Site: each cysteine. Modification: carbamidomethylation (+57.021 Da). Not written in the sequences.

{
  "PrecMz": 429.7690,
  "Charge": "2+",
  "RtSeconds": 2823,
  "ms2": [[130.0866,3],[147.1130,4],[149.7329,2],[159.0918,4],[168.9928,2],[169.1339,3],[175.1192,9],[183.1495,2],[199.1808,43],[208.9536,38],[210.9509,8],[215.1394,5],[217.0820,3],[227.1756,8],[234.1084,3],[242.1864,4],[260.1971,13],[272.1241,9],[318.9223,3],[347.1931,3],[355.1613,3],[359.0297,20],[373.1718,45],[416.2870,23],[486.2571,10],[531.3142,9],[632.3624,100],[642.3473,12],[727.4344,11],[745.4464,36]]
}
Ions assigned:
| m/z | ion |
|---|---|
| 147.1130 | y1 |
| 260.1971 | y2 |
| 416.2870 | y3 |
| 531.3142 | y4 |
| 632.3624 | y5 |
| 745.4464 | y6 |
| 227.1756 | b2 |
| 130.0866 | y1-17 |
| 242.1864 | y2-18 |
| 727.4344 | y6-18 |
| 199.1808 | a2 |
| 215.1394 | int(LT) |
| 217.0820 | int(TD) |
| 272.1241 | int(DK(fo)) |
| 355.1613 | int(TDK(fo)-18) |
| 373.1718 | int(TDK(fo)) |
| 486.2571 | int(LTDK(fo)) |
Assignment: ILTDK(fo)LK
Confidence: 0.90
Modified residues: formylation on K5; Molecular formula: C39H71N9O12; Calculated mass: 857.5222 Da; Explained intensity: 75%; Bond coverage: 6 of 6; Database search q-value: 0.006

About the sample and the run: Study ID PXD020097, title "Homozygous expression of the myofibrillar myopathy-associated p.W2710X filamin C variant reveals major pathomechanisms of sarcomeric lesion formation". The sample derives from Mus musculus. The sample was digested using trypsin. Mass spectrometer: Q Exactive.